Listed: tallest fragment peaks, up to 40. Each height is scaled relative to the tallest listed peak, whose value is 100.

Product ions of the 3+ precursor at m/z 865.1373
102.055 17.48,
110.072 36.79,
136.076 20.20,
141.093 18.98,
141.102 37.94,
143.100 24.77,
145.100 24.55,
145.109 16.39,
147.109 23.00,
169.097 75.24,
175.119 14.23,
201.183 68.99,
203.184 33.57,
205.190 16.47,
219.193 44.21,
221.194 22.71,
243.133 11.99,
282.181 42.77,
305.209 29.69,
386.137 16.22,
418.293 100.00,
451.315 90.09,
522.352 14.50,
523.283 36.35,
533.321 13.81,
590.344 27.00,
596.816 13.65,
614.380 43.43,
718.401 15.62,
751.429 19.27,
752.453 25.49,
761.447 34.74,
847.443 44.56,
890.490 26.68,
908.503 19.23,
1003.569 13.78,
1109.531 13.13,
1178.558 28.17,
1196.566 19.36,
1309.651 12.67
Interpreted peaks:
ion	m/z
y1 +K(+304.21)	451.315
y2 +Y	614.380
y3 +F	761.447
y4 +E	890.490
y5 +L	1003.569
b1 +(+304.21)-I	418.293
b3 +GD	590.344
b4 +Q	718.401
b5 +E	847.443
b7 +FD	1109.531
b8 +S	1196.566
b9 +L	1309.651
b8-H2O	1178.558
int(PA-CO)	141.102
int(PA)	169.097
int(LE)	243.133
int(LPA)	282.181
immonium E	102.055
immonium Y	136.076
intact tag	305.209
Match: (+304.21)-IGDQEFDSLPALLEFYK(+304.21)
Probability: 99%
Other contenders: none found
Elemental formula: C107[13C]14H185N25[15N]2O35
Monoisotopic mass: 2592.3937 Da
Precursor mass error: -1.4 ppm
Matched intensity: 58%
Backbone bonds with an ion: 12 of 16
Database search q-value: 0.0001
From protein: Adapter molecule crk (CRK, P46108)
Position in protein: 89-105
Observed mass: 2592.390 Da

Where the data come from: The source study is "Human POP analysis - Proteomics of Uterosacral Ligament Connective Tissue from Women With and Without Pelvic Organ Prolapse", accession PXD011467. The sample was taken from Homo sapiens. The digesting enzyme was trypsin. For these measurements the instrument was Q Exactive.